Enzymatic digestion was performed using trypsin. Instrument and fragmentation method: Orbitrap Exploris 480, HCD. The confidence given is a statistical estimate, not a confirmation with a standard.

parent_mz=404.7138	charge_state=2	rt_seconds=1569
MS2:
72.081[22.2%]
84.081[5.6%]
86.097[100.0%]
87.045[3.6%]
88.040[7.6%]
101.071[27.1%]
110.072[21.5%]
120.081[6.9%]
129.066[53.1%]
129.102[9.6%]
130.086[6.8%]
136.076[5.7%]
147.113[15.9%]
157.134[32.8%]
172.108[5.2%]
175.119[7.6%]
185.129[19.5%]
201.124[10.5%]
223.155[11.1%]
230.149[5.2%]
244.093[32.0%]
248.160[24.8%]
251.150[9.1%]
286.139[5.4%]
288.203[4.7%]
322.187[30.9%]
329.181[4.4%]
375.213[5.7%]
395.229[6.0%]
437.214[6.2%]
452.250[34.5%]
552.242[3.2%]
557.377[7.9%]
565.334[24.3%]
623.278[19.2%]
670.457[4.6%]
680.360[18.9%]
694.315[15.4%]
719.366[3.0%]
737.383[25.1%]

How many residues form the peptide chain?
It contains 8 residues.

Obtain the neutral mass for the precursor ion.
807.413 Da, found by subtracting 1.00728 from the m/z and multiplying the difference by 2.

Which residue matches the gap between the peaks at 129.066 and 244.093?
The interval measures 115.027 and matches aspartate (D), residue mass 115.027.

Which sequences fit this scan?
AGDLGFTK (confidence 99%)

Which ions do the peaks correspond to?
147.113 y1, 248.160 y2, 395.229 y3, 452.250 y4, 565.334 y5, 680.360 y6, 737.383 y7, 129.066 b2, 244.093 b3, 129.102 y1-H2O, 130.086 y1-NH3, 230.149 y2-H2O, 719.366 y7-H2O, 101.071 a2, 286.139 int GDL, 84.081 imm. K-NH3, 86.097 imm. L/I, 88.040 imm. D, 120.081 imm. F

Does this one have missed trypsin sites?
The peptide contains none.

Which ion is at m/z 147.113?
The signal at m/z 147.113 corresponds to y1, namely the last residue (K), charge 1+.